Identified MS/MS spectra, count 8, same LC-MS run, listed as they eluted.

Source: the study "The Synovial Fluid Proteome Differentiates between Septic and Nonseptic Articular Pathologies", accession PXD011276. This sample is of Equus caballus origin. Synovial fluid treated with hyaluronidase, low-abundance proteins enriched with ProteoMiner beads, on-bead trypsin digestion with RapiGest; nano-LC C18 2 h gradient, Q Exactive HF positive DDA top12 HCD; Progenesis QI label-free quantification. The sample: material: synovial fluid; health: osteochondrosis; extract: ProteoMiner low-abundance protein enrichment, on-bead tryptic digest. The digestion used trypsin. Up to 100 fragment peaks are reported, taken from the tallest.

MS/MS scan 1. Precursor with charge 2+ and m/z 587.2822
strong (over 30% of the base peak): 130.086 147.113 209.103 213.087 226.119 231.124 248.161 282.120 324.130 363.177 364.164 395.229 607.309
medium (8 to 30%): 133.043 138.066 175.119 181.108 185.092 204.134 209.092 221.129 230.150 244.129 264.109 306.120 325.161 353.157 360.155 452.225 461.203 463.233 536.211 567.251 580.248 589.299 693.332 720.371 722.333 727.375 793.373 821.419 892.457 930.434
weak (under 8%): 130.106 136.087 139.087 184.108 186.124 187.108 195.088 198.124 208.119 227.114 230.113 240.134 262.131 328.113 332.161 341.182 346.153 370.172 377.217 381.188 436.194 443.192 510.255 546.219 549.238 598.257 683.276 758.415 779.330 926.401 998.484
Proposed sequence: DKHADPDFTK
P(correct): 0.99
Calculated monoisotopic mass: 1172.5462 Da; Share of listed intensity explained: 60%; Measured neutral mass: 1172.550 Da
Peak identities:
147.11: y1
248.16: y2
395.23: y3
510.26: y4
607.31: y5
722.33: y6
793.37: y7
930.43: y8
244.13: b2
381.19: b3
452.23: b4
567.25: b5
779.33: b7
926.40: b8
130.09: y1-NH3
230.15: y2-H2O
377.22: y3-H2O
589.30: y5-H2O
353.16: y6-NH3(2+)
226.12: b2-H2O
363.18: b3-H2O
364.16: b3-NH3
549.24: b5-H2O
181.11: internal HA-CO
185.09: internal DP-CO
209.10: internal HA
213.09: internal DP
324.13: internal HAD
328.11: internal DPD
360.16: internal PDF
461.20: internal PDFT

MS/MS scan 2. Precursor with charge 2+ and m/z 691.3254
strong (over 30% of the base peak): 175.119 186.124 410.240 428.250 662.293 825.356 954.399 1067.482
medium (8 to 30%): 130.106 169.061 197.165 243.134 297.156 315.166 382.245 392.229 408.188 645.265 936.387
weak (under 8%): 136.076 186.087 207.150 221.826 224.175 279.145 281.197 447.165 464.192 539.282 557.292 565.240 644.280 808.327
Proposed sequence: EGKLEYPTC(cam)ER
P(correct): 0.99
Calculated monoisotopic mass: 1380.6344 Da; Share of listed intensity explained: 86%; Measured neutral mass: 1380.636 Da
Peak identities:
175.12: y1
464.19: y3
565.24: y4
662.29: y5
825.36: y6
954.40: y7
1067.48: y8
315.17: b3
428.25: b4
557.29: b5
447.17: y3-NH3
644.28: y5-H2O
645.27: y5-NH3
808.33: y6-NH3
936.39: y7-H2O
169.06: b2-H2O
297.16: b3-H2O
410.24: b4-H2O
539.28: b5-H2O
186.12: internal GK
243.13: internal LE
136.08: immonium Y

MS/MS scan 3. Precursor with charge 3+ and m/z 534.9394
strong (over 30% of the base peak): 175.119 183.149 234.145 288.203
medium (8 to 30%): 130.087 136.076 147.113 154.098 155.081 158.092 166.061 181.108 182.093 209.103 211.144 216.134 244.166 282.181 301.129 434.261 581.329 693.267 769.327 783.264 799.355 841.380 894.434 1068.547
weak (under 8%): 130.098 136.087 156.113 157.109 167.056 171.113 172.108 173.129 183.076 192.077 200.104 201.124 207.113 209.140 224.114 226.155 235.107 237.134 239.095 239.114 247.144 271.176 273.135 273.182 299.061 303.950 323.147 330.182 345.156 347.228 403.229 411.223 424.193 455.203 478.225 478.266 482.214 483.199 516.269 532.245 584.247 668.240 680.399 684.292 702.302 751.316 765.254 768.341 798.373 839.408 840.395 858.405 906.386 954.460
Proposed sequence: QAYHTANHVFSLSK
P(correct): 0.99
Calculated monoisotopic mass: 1601.7950 Da; Share of listed intensity explained: 28%; Measured neutral mass: 1601.796 Da
Peak identities:
147.11: y1
234.15: y2
347.23: y3
434.26: y4
581.33: y5
680.40: y6
200.10: b2
130.09: y1-NH3
216.13: y2-H2O
182.09: b2-H2O
183.08: b2-NH3
345.16: b3-H2O
482.21: b4-H2O
483.20: b4-NH3
584.25: b5-NH3
768.34: b7-H2O
769.33: b7-NH3
906.39: b8-NH3
172.11: a2
323.15: internal ANH
424.19: internal HTAN
136.08: immonium Y

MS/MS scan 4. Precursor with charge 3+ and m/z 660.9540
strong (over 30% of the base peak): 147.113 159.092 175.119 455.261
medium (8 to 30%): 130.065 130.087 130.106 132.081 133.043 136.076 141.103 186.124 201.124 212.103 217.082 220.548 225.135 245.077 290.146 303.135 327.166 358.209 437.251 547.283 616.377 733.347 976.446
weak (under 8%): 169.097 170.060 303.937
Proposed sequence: GKWGSVC(cam)DDGWGEKEDR
P(correct): 0.90
Calculated monoisotopic mass: 1979.8432 Da; Share of listed intensity explained: 35%; Measured neutral mass: 1979.840 Da
Peak identities:
175.12: y1
290.15: y2
547.28: y4
733.35: y6
976.45: y8
186.12: b2
169.10: b2-NH3
133.04: immonium C(cam)
159.09: immonium W

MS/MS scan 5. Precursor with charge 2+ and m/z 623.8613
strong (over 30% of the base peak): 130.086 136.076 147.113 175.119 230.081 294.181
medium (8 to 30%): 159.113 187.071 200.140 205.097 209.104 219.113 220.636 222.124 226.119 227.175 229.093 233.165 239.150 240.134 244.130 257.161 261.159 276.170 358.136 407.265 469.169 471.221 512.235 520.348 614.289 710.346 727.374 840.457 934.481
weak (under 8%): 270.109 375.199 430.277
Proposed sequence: KQNNEILLFK
P(correct): 0.99
Calculated monoisotopic mass: 1245.7081 Da; Share of listed intensity explained: 58%; Measured neutral mass: 1245.708 Da
Peak identities:
147.11: y1
294.18: y2
407.27: y3
520.35: y4
257.16: b2
614.29: b5
727.37: b6
840.46: b7
130.09: y1-NH3
276.17: y2-H2O
239.15: b2-H2O
240.13: b2-NH3
710.35: b6-NH3
227.18: internal IL
229.09: internal NN
233.17: internal LF-CO
261.16: internal LF
358.14: internal NNE
471.22: internal NNEI

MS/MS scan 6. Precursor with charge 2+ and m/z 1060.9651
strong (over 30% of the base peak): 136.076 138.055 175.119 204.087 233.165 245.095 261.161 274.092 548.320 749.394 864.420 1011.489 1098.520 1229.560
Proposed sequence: FLGSNDEEMSFDNSPYIR
P(correct): 0.90
Calculated monoisotopic mass: 2119.9157 Da; Share of listed intensity explained: 76%; Measured neutral mass: 2119.916 Da
Peak identities:
175.12: y1
548.32: y4
749.39: y6
864.42: y7
1011.49: y8
1098.52: y9
1229.56: y10
261.16: b2
233.17: a2
136.08: immonium Y

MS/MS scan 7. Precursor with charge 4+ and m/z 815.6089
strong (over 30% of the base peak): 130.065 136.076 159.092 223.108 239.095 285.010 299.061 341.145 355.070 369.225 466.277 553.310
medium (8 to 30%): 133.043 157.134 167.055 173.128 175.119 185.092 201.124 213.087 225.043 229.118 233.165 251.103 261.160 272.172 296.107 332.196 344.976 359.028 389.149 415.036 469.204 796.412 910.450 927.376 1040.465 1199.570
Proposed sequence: VEC(cam)YSGYSLPDQQSLMTC(cam)TENGWSPPPR
P(correct): 0.90
Calculated monoisotopic mass: 3258.4056 Da; Share of listed intensity explained: 45%; Measured neutral mass: 3258.406 Da
Peak identities:
175.12: y1
272.17: y2
369.23: y3
466.28: y4
553.31: y5
796.41: y7
910.45: y8
229.12: b2
389.15: b3
201.12: a2
341.15: internal PDQ
469.20: internal PDQQ
133.04: immonium C(cam)
136.08: immonium Y
159.09: immonium W

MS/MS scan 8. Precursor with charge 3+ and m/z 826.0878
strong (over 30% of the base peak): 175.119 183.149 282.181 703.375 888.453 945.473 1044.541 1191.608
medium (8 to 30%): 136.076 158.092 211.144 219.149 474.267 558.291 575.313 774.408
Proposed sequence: SSQPLAFEPSAGIFVGNAGATGLER
P(correct): 0.90
Calculated monoisotopic mass: 2475.2394 Da; Share of listed intensity explained: 95%; Measured neutral mass: 2475.242 Da
Peak identities:
175.12: y1
474.27: y4
575.31: y5
703.38: y7
774.41: y8
888.45: y9
945.47: y10
1044.54: y11
1191.61: y12
158.09: y1-NH3
558.29: y5-NH3
183.15: internal PL-CO
211.14: internal PL
282.18: internal PLA